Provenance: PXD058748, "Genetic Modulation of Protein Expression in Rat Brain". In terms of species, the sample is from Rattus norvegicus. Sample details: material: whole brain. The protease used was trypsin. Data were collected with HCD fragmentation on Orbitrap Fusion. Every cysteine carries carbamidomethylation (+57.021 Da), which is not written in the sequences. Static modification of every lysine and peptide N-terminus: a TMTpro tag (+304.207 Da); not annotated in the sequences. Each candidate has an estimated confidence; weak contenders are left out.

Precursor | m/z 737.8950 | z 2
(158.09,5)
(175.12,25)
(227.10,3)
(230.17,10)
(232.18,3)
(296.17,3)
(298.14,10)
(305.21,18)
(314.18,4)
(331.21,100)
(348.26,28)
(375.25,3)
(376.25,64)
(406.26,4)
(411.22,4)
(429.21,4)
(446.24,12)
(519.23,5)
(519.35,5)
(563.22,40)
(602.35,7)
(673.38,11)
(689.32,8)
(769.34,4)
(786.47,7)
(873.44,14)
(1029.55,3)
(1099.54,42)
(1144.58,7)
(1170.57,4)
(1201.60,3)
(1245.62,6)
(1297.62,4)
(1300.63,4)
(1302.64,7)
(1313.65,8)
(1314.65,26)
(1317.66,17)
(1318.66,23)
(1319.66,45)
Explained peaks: 175.12 y1 +R | 331.21 y3 +GV | 446.24 y4 +D | 689.32 y7 +GGE | 873.44 y9 +AL | 1099.54 y11 +PE | 376.25 b1 +A | 602.35 b3 +PE | 673.38 b4 +A | 786.47 b5 +L | 1029.55 b8 +GGE | 1144.58 b9 +D | 1201.60 b10 +G | 158.09 y1-NH3 | 314.18 y3-NH3 | 429.21 y4-NH3 | 348.26 a1 | 227.10 int. PE | 298.14 int. PEA | 411.22 int. PEAL | 305.21 whole tag
Possible identities:
1. APEALGGEDGVR, 0.99
Modifications: only the fixed ones
Chemical formula: C56[13C]7H104N16[15N]2O22
Monoisotopic mass: 1473.7748 Da
Precursor mass error: +0.4 ppm
Measured neutral mass: 1473.775 Da